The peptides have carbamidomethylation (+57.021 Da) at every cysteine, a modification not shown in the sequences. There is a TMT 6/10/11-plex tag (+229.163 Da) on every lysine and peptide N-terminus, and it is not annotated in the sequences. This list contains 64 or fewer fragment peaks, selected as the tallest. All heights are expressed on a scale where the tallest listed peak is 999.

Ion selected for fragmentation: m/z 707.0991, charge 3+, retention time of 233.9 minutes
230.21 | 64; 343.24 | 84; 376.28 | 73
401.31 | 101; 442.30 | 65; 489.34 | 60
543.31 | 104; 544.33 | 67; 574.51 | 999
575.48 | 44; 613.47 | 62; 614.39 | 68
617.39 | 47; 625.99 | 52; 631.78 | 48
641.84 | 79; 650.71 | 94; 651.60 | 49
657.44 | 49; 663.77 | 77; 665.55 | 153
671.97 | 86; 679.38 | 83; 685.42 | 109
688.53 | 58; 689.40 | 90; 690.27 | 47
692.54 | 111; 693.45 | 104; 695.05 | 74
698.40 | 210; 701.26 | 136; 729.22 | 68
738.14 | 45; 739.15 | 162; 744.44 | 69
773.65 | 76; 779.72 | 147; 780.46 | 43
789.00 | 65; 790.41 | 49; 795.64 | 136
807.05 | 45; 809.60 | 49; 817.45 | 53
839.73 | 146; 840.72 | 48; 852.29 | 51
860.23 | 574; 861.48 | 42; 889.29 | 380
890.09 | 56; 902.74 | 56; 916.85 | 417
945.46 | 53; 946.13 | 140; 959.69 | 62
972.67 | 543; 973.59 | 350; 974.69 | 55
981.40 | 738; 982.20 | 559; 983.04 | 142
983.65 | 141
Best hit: IVTSNLDKFLELLR [very high, 99%]
Modifications: only the fixed ones
Assigned peaks: [(574.51, "y7++"), (860.23, "b11++"), (972.67, "b7"), (916.85, "b12++"), (889.29, "y13++"), (973.59, "b7 M+1"), (739.15, "b9++"), (665.55, "b8++"), (839.73, "y12++"), (701.26, "precursor-H2O+++"), (795.64, "b10++"), (543.31, "b3"), (401.31, "y3"), (343.24, "b1"), (744.44, "b5"), (789.00, "y11++"), (442.30, "b2"), (688.53, "y9++"), (790.41, "y6")]

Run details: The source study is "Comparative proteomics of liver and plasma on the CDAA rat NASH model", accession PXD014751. Source species: Rattus norvegicus. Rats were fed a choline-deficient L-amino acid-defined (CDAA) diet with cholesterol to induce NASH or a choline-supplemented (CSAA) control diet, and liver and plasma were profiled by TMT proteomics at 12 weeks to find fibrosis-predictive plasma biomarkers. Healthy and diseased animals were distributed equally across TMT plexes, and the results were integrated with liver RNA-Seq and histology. Conditions of this sample: strain: Han Wistar (RjHan:WI); time: 12 weeks on diet; diet: CDAA and CSAA animals mixed in one TMT plex. The protease here was trypsin. Acquisition details: instrument Orbitrap Fusion Lumos, fragmentation CID. Fragment masses are of low resolution, good to about 0.5 m/z.